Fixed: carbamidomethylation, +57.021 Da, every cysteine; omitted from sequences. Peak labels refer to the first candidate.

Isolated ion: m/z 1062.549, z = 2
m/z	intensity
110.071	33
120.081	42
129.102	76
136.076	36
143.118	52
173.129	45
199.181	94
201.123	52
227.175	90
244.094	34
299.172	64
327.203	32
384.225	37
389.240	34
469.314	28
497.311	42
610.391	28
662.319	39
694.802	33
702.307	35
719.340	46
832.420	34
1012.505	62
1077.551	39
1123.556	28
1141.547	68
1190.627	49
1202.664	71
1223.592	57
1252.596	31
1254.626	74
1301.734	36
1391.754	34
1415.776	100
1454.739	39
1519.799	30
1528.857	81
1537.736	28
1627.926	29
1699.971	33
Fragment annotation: none made
Proposed peptide: no reliable match

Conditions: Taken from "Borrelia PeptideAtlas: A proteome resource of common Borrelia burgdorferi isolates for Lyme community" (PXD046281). Material from Borreliella burgdorferi was analysed.